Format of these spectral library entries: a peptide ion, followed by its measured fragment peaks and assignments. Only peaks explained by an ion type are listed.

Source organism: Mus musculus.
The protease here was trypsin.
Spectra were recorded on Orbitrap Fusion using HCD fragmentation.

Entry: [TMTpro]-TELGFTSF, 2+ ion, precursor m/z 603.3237
120.0810 100 imm F
161.0922 6 TS-CO internal
166.0865 43 y1
171.0767 8 TS-H2O internal
189.0871 9 TS internal
231.1134 6 FT-H2O internal
235.1089 6 y2-H2O
249.1230 4 FT internal
253.1187 20 y2
288.1356 9 GFT-H2O internal
305.2156 8 intact tag
306.1451 4 GFT internal
378.2677 3 a1
406.2636 9 b1
507.3102 4 a2
535.3062 43 b2
620.3966 7 a3
648.3909 31 b3
687.4021 8 b4-H2O
705.4124 87 b4
824.4846 18 a5
852.4814 21 b5
935.5189 4 b6-H2O
ID confidence: 0.99

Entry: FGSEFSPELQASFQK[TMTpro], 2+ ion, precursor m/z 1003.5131
102.0555 9 imm E
120.0815 31 imm F
199.0722 10 SE-H2O internal
199.1084 7 PE-CO internal
205.0983 19 b2
217.0829 13 SE internal
227.1039 52 PE internal
235.1093 13 FS internal
249.1246 8 EF-CO internal
256.0941 18 GSE-H2O internal
274.1048 11 GSE internal
274.1205 17 b3-H2O
277.1190 11 EF internal
292.1307 24 b3
305.2162 14 intact tag
314.1357 22 SPE internal
340.1891 25 PEL internal
403.1636 25 b4-H2O
421.1746 21 b4
451.3230 82 y1
468.2476 18 PELQ internal
539.2859 11 PELQA internal
562.3568 21 y2-NH3
579.3831 66 y2
637.2659 12 b6-H2O
655.2755 12 b6
676.3829 19 y9^2+
726.4510 63 y3
813.4840 100 y4
884.5214 94 y5
994.5618 10 y6-H2O
995.5543 37 y6-NH3
1012.5817 54 y6
1125.6654 38 y7
1334.7415 10 y9-NH3
1351.7626 81 y9
1438.7983 19 y10
ID confidence: 0.99

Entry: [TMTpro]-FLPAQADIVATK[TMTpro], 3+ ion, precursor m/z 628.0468
101.0712 7 imm Q
141.1026 2 PA-CO internal
169.0975 4 PA internal
171.1134 2 VA internal
200.1034 3 AQ internal
297.1566 20 PAQ internal
303.2014 2 y3-H2O^2+
305.2157 5 intact tag
315.1309 10 QAD internal
424.2896 3 a1
451.3220 30 y1
452.2849 21 b1
483.2214 19 PAQAD internal
534.3598 2 y2-H2O
537.3737 5 a2
552.3701 32 y2
565.3692 100 b2
596.3059 2 PAQADI internal
605.3966 7 y3-H2O
623.4072 36 y3
662.4230 2 b3
704.4655 4 y4-H2O
705.4649 4 a4
722.4760 20 y4
733.4600 34 b4
861.5175 8 b5
932.5587 4 b6
1047.5833 38 b7
ID confidence: 0.99

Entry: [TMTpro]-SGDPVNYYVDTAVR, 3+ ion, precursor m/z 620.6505
136.0762 47 imm Y
175.1194 30 y1
274.1884 6 y2
305.2155 27 intact tag
392.2488 10 b1
446.2730 28 y4
449.2700 7 b2
561.2998 26 y5
564.2961 100 b3
660.3676 34 y6
661.3495 21 b4
732.4229 6 a5
760.4153 14 b5
823.4305 35 y7
874.4574 19 b6
986.4919 23 y8
1083.5123 8 y9-NH3
1100.5342 29 y9
ID confidence: 0.99

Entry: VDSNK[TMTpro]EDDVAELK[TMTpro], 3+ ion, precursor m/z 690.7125
187.1084 10 a2
215.1033 17 b2
305.2159 22 intact tag
451.3221 100 y1
564.4065 51 y2
634.3876 10 SNK[TMTpro] internal
675.4399 12 y3-H2O
677.3807 12 K[TMTpro]ED internal
693.4490 37 y3
749.4114 8 DSNK[TMTpro] internal
764.4864 54 y4
791.4241 8 NK[TMTpro]ED internal
792.4086 15 K[TMTpro]EDD internal
848.4832 8 b5
1092.5526 7 b7
1093.6110 8 y7
ID confidence: 0.99

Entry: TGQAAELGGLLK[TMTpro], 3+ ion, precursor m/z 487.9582
101.0711 5 imm Q
143.0818 5 AA internal
159.0766 4 b2
186.0873 4 GQ internal
201.0869 5 AE internal
228.1342 4 LGG internal
257.1248 4 GQA internal
269.1247 4 b3-H2O
272.1248 5 AAE internal
282.7057 2 y2^2+
287.1354 8 b3
305.2150 21 intact tag
314.1709 3 AEL internal
340.1610 2 b4-H2O
341.1466 3 b4-NH3
358.1724 4 b4
385.2091 2 AAEL internal
429.2085 3 b5
451.3214 100 y1
540.2417 4 b6-H2O
558.2524 8 b6
564.4059 50 y2
677.4904 3 y3
734.5107 3 y4
767.3683 9 b9-H2O
785.3817 4 b9
791.5329 3 y5
ID confidence: 0.99